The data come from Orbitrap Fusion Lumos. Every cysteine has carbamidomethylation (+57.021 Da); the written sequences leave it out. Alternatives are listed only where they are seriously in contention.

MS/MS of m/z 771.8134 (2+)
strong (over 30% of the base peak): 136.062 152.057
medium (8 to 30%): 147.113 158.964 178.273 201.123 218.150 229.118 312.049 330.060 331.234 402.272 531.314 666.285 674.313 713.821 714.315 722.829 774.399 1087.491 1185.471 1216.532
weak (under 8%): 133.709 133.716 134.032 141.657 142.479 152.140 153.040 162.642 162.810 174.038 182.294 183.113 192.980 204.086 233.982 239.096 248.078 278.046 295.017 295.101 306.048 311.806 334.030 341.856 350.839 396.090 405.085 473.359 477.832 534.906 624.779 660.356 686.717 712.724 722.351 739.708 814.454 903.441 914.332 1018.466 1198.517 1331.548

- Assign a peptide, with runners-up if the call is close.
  {"LDES[Phospho]DENEEALAK": "very high"}

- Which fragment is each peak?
  147.113: y1; 218.150: y2; 331.234: y3; 402.272: y4; 531.314: y5; 660.356: y6; 774.399: y7; 903.441: y8; 1018.466: y9; 1185.471: y10; 229.118: b2; 1087.491: y10-H3PO4; 1216.532: y11-H3PO4; 1331.548: y12-H3PO4; 666.285: y12-H3PO4^2; 914.332: b8-H3PO4; 201.123: a2; 722.829: parent-H3PO4^2

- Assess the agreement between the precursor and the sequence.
  The deviation from the calculated m/z of 771.8140 is -0.8 ppm.

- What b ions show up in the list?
  b2.

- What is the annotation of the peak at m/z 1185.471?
  That's y10 at m/z 1185.471, in other words the last 10 residues (SDENEEALAK), charge 1+.

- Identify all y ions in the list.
  y1, y2, y3, y4, y5, y6, y7, y8, y9 and y10.